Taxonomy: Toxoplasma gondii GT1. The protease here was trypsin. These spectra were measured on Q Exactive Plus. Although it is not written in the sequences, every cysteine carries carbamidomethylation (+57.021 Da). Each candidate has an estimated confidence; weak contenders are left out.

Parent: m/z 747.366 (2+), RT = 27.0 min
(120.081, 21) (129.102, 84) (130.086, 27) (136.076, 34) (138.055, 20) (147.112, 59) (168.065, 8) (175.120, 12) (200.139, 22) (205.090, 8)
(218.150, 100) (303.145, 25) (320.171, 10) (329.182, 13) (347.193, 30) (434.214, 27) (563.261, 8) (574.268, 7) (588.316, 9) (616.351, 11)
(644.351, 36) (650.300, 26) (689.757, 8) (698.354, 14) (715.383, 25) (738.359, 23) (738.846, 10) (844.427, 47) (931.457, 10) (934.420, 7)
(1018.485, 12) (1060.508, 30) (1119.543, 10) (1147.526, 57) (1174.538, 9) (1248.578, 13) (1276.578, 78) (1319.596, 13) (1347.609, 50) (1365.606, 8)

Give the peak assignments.
- y1, 147.112
- y2, 218.150
- y3, 347.193
- y5, 563.261
- y6, 650.300
- y10, 1060.508
- y11, 1174.538
- b2, 320.171
- b3, 434.214
- b5, 644.351
- b6, 715.383
- b7, 844.427
- b8, 931.457
- b9, 1018.485
- b10, 1147.526
- b10²⁺, 574.268
- b11, 1276.578
- b12, 1347.609
- y1-H2O, 129.102
- y1-NH3, 130.086
- y2-H2O, 200.139
- y3-H2O, 329.182
- b2-NH3, 303.145
- b6-NH3, 698.354
- a5, 616.351
- a10, 1119.543
- a11, 1248.578
- p-H2O²⁺, 738.359
- p-NH3²⁺, 738.846
- Imm-Y, 136.076

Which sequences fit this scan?
YRNPLAESSEEAK (confidence 0.99)

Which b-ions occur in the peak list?
b2, b3, b5, b6, b7, b8, b9, b10, b11 and b12.

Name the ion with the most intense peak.
The peak at m/z 218.150 is y2: the last 2 residues (AK), charge 1+.

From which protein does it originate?
Nuclear factor NF7 (TGGT1_248810, S7V0H2), residues 311 to 323.